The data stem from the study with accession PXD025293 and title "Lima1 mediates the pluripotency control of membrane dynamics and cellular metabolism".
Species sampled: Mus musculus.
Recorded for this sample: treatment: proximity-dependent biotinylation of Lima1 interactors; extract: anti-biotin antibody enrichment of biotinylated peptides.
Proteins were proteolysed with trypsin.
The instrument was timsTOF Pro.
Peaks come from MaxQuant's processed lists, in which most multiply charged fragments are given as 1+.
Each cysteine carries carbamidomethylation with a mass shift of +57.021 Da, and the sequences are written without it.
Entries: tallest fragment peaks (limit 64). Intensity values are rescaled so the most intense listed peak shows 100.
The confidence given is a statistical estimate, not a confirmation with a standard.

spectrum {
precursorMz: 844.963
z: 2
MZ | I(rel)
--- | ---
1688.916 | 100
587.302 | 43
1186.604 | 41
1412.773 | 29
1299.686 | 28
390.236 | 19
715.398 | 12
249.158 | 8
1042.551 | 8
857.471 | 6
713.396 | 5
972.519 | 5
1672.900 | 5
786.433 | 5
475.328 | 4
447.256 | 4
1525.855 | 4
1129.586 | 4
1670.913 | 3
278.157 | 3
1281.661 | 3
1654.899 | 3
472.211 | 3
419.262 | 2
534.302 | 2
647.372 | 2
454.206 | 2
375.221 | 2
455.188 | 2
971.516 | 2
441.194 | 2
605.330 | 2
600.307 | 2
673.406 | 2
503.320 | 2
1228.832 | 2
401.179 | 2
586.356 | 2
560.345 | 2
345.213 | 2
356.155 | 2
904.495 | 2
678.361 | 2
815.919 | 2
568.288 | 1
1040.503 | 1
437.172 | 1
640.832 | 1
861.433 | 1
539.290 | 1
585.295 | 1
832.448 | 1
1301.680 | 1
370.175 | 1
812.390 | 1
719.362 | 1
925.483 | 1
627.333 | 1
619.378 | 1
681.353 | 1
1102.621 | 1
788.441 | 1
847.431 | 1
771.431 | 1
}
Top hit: YLLIGSANAAKPDLDK [0.99]
Elemental formula: C76H125N19O24
Theoretical neutral mass: 1687.9145 Da
Explained intensity: 81%
Cleavages seen: 12 of 15
Precursor neutral mass: 1687.911 Da
Specificity: one end was not made by the enzyme
Peak identities:
249.158 a2
375.221 y3
390.236 b3
441.194 internal PDLD
475.328 a4
503.320 b4
560.345 b5
585.295 y12-NH3^2
587.302 y5
619.378 a6
647.372 b6
715.398 y6
786.433 y7
832.448 b8
857.471 y8
971.516 y9
1042.551 y10
1102.621 b11
1129.586 y11
1186.604 y12
1281.661 y13-H2O
1299.686 y13
1412.773 y14
1525.855 y15
1688.916 prec